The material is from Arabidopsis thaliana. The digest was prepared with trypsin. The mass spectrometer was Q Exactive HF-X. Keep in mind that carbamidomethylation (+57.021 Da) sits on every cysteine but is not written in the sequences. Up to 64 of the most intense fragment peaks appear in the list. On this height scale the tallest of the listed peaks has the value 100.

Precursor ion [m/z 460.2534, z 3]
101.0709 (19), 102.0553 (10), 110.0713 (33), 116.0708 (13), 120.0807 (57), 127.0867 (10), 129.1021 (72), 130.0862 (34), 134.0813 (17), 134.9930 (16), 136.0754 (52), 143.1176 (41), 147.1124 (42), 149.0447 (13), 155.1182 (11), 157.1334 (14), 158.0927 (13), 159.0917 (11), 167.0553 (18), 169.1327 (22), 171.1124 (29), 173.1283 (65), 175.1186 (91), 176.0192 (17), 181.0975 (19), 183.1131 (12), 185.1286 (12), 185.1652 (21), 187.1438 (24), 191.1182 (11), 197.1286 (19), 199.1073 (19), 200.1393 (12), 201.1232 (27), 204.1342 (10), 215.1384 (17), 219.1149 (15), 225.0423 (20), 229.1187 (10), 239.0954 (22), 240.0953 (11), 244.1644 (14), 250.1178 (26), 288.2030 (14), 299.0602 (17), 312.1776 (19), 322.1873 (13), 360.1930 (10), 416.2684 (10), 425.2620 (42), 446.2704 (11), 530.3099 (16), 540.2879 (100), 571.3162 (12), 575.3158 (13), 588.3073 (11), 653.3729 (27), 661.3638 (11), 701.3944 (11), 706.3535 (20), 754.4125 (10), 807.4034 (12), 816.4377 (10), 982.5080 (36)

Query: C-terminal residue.
Arginine, i.e. R.

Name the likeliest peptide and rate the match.
1) VPTVGGNTLDLHR: 99%

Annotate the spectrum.
110.0713 (immonium H) | 158.0927 (y1-NH3) | 169.1327 (a2) | 175.1186 (y1) | 197.1286 (b2) | 312.1776 (y2) | 425.2620 (y3) | 540.2879 (y4) | 653.3729 (y5) | 982.5080 (y9)

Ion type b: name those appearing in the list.
b2.

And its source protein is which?
High mobility group B protein 10 (HMGB10, Q9LTT3), residues 63 to 75; the same sequence is also encoded elsewhere (other genes: 2).